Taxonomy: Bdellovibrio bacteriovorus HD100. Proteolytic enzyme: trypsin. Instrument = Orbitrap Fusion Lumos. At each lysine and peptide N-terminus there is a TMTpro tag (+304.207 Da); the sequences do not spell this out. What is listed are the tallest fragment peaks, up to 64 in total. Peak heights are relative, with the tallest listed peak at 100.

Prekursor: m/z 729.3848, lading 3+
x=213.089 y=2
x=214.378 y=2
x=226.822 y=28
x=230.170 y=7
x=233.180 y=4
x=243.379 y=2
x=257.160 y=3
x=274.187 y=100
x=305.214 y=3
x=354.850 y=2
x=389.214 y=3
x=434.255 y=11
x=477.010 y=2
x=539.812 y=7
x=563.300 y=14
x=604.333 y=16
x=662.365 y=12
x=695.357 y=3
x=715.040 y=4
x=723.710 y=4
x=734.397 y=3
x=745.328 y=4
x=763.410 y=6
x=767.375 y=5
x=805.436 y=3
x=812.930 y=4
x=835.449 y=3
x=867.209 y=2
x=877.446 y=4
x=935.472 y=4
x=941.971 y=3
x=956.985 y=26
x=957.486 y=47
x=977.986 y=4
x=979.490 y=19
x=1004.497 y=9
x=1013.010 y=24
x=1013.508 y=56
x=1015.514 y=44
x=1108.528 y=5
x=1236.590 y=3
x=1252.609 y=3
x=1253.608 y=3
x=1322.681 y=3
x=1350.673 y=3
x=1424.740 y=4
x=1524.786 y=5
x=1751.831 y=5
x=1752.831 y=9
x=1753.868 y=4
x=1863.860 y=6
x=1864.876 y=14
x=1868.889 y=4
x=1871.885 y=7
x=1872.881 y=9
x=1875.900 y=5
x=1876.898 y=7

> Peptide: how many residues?
It contains 14 residues.

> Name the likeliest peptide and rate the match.
EEVTTDEAGKEDVR 99%

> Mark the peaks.
y2-NH3 257.160 | y2 274.187 | cleaved tag 305.214 | y3 389.214 | b1 434.255 | y7²⁺ 539.812 | b2 563.300 | y8²⁺ 604.333 | b3 662.365 | p-NH3³⁺ 723.710 | internal GKED 734.397 | b4 763.410 | b12²⁺ 956.985 | b12²⁺ M+1 957.486 | b6 979.490 | b7 1108.528 | b9 1236.590 | y9 1322.681 | y11 1524.786

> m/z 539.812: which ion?
The ion at m/z 539.812 is y7²⁺, corresponding to the last 7 residues (AGKEDVR), charge 2+.